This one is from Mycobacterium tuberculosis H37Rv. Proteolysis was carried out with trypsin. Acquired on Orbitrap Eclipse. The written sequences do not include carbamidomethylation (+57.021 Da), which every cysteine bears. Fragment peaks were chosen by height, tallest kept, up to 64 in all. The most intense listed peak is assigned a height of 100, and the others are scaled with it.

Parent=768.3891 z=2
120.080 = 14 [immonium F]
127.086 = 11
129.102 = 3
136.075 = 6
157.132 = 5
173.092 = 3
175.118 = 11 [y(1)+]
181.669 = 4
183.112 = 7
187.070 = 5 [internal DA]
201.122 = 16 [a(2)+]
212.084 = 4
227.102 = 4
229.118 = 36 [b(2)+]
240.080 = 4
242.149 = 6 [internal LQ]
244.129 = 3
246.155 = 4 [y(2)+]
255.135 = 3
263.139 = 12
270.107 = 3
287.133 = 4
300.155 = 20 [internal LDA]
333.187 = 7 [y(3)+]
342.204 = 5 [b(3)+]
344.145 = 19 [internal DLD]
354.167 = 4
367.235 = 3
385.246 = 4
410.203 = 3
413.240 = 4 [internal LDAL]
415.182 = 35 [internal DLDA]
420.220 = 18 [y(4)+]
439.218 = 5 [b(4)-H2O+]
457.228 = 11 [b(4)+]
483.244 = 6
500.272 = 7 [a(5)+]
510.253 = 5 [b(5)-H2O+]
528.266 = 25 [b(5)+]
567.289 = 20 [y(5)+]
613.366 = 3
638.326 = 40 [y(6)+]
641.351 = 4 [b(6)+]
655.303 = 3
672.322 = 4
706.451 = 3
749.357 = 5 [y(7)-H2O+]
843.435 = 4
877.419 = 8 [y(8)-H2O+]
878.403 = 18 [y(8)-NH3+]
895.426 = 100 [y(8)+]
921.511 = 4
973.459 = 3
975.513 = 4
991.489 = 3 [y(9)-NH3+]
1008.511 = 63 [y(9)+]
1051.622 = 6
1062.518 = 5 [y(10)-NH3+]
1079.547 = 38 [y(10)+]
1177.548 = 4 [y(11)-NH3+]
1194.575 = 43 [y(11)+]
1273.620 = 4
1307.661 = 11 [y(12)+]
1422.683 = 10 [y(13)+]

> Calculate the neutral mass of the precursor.
It is 1534.764 Da, since (m/z − 1.00728) × 2 gives that value.

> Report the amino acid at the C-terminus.
Arginine (R).

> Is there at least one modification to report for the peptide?
No, none to report.

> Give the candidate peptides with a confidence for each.
IDLDALQEAFSSAR [almost certain, 99%]

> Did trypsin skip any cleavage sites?
Count: 0.

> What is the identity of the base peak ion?
The m/z 895.426 peak is y(8)+, meaning the last 8 residues (QEAFSSAR), charge 1+.

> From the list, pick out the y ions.
y1, y2, y3, y4, y5, y6, y8, y9, y10, y11, y12 and y13.